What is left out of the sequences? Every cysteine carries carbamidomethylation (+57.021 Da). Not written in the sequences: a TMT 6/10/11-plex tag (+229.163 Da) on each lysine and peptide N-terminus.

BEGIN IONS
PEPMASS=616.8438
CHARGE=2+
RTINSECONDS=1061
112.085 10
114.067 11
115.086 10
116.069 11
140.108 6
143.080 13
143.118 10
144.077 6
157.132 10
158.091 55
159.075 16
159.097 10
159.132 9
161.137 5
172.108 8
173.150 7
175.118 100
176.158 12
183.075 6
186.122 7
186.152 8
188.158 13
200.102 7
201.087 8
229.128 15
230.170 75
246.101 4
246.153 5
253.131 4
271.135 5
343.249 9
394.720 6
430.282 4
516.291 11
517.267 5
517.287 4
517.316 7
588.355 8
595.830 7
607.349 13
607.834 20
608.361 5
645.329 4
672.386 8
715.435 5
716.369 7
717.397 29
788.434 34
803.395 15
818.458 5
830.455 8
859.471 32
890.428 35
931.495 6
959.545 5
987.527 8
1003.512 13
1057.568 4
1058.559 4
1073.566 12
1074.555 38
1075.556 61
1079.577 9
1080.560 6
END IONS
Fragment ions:
m/z 115.086: internal AA-CO
m/z 143.080: internal AA
m/z 158.091: y1-NH3
m/z 159.075: internal SA
m/z 172.108: internal AQ-CO
m/z 175.118: y1
m/z 183.075: internal AE-H2O
m/z 200.102: internal AQ
m/z 201.087: internal AE
m/z 229.128: y2-NH3
m/z 230.170: tag ion
m/z 246.153: y2
m/z 343.249: b1
m/z 430.282: b2
m/z 516.291: y5
m/z 517.316: b3
m/z 588.355: b4
m/z 607.834: parent-H2O^2
m/z 645.329: y6
m/z 716.369: y7
m/z 717.397: b5
m/z 788.434: b6
m/z 803.395: y8
m/z 859.471: b7
m/z 890.428: y9
m/z 987.527: b8
m/z 1058.559: b9
Peptide: ISSAEAAQAR
Confidence: secure, 99%
Could also be: nothing close
PTMs: only the fixed ones
Molecular formula: C48[13C]4H90N15[15N]O18
Mass error: +0.6 ppm
Backbone bonds with an ion: 9 of 9
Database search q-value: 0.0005
Measured neutral mass: 1231.673 Da

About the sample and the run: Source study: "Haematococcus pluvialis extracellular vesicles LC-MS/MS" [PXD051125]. Experimental condition: organism: Haematococcus pluvialis; material: extracellular vesicles from culture medium; treatment: high light (350 µmol/m2/s) and sodium acetate (45 mM) stress; extract: exosome protein extraction kit, tryptic peptides; method: TMT labelling, HPLC fractionation, LC-MS/MS. Enzyme used for proteolysis: trypsin.